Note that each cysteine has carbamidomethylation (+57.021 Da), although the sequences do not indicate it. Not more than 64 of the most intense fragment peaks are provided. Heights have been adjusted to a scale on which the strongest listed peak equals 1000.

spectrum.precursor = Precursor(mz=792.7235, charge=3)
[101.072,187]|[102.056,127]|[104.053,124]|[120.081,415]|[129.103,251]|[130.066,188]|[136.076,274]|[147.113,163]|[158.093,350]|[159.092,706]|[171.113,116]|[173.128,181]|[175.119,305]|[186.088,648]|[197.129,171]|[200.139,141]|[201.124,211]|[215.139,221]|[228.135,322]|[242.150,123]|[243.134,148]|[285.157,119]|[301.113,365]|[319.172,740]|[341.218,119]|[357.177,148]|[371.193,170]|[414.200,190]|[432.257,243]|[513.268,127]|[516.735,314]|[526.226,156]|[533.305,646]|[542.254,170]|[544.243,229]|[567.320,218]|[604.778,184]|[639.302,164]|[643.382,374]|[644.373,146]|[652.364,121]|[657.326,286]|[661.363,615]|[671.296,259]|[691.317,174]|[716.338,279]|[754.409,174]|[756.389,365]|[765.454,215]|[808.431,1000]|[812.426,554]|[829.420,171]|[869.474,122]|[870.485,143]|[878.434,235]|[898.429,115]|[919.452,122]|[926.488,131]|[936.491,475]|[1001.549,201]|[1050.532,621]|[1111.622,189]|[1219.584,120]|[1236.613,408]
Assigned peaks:
- 175.119: y1
- 319.172: y3
- 432.257: y4
- 533.305: y5
- 661.363: y6
- 808.431: y7
- 936.491: y8
- 1050.532: y9
- 1236.613: y10
- 186.088: b2
- 301.113: b3
- 414.200: b4
- 542.254: b5
- 671.296: b6
- 898.429: b8
- 1219.584: y10-NH3
- 158.093: a2
- 171.113: internal-IG
- 197.129: internal-TI-H2O
- 200.139: internal-IN-CO
- 215.139: internal-TI
- 228.135: internal-IN
- 242.150: internal-LQ
- 243.134: internal-EI
- 341.218: internal-INL
- 357.177: internal-DLQ
- 371.193: internal-LQE
- 101.072: Imm-Q
- 102.056: Imm-E
- 120.081: Imm-F
- 159.092: Imm-W
Rank 1: NADLQEINLEWNQFQTIGSR
Posterior probability: 0.99
PTMs: none; Formula: C103H158N30O35; Error: -0.8 ppm; Share of listed intensity explained: 60%; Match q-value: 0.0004; Neutral mass: 2375.149 Da; Order not fixed by the main ion series: N1-A2, I7-N8, L9-E10, G18-S19

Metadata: The material is from Trypanosoma brucei. Recorded for this sample: material: cells; time: bloodstream form. Protease: trypsin. The instrument used was Q Exactive. Multiply charged fragments may be listed at their singly charged m/z, since the data were charge-deconvoluted.